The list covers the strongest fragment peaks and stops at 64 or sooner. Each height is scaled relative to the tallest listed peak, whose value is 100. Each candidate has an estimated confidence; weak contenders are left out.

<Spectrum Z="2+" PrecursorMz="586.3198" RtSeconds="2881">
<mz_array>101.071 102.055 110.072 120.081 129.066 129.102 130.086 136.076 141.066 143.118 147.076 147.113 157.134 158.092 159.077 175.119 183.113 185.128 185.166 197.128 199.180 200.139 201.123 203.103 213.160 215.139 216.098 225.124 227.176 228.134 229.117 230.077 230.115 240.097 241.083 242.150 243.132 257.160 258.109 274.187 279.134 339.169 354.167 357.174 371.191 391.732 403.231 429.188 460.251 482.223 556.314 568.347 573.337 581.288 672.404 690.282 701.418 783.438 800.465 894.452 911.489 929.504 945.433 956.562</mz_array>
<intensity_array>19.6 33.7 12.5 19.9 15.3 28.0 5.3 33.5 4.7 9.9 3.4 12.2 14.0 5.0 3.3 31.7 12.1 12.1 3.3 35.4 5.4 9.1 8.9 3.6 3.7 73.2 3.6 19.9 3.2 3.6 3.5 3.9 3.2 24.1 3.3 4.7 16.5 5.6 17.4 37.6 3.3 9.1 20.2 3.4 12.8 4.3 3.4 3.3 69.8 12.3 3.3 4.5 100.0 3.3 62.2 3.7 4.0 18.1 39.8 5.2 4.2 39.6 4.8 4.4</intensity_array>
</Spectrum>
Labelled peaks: 175.119 -> y1; 274.187 -> y2; 403.231 -> y3; 460.251 -> y4; 573.337 -> y5; 672.404 -> y6; 800.465 -> y7; 929.504 -> y8; 243.132 -> b2; 158.092 -> y1-NH3; 257.160 -> y2-NH3; 556.314 -> y5-NH3; 783.438 -> y7-NH3; 391.732 -> y7-H2O^2+; 911.489 -> y8-H2O; 225.124 -> b2-H2O; 354.167 -> b3-H2O; 482.223 -> b4-H2O; 581.288 -> b5-H2O; 102.055 -> a1; 215.139 -> a2; 185.166 -> VL-CO internal; 200.139 -> QV-CO internal; 201.123 -> EV-CO internal; 213.160 -> VL internal; 228.134 -> QV internal; 229.117 -> EV internal; 230.115 -> EQ-CO internal; 240.097 -> EQ-H2O internal; 258.109 -> EQ internal; 339.169 -> EQV-H2O internal; 357.174 -> EQV internal; 371.191 -> LEQ internal; 101.071 -> Imm-Q
Top hit: ELEQVLGEVR (high)
Mods: none
Theoretical neutral mass: 1170.6245 Da
Intensity explained: 72%
Bond coverage: 8 of 9
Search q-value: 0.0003
Order not shown by the fragments: E1-L2

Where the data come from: The proteins underwent trypsin digestion. Instrument = Q Exactive; fragmentation = HCD.